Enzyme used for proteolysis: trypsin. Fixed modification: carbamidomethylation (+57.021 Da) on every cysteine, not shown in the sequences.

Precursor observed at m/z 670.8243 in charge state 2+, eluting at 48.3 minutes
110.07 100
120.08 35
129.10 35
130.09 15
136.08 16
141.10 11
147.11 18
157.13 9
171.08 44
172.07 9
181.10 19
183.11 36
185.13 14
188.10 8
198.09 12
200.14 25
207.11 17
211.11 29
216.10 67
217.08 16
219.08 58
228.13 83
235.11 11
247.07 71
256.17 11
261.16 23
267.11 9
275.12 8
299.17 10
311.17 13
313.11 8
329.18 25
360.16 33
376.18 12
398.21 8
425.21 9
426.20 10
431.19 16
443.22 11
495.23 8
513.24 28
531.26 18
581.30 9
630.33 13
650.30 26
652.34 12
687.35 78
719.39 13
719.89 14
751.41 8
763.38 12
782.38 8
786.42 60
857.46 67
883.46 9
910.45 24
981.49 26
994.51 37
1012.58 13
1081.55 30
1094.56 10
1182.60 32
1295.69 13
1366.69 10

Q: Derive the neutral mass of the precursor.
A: The m/z less the proton mass (1.00728), all multiplied by 2, is 1339.634 Da.

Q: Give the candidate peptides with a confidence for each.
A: DMLAFIHHDNK [95%]; else DMLAFIHHNDK [5%]

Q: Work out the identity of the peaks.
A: 110.07 is Imm-H | 120.08 is Imm-F | 129.10 is y1-H2O | 130.09 is y1-NH3 | 147.11 is y1 | 219.08 is a2 | 247.07 is b2 | 261.16 is y2 | 360.16 is b3 | 376.18 is y3 | 431.19 is b4 | 495.23 is y4-H2O | 513.24 is y4 | 650.30 is y5 | 763.38 is y6 | 910.45 is y7 | 981.49 is y8

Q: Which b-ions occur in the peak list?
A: b2, b3 and b4.

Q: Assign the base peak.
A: The signal at m/z 110.07 corresponds to Imm-H, namely the immonium ion of histidine.

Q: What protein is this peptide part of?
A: Fumarate reductase flavoprotein subunit (frdA, O06913, Helicobacter pylori), residues 180 to 190.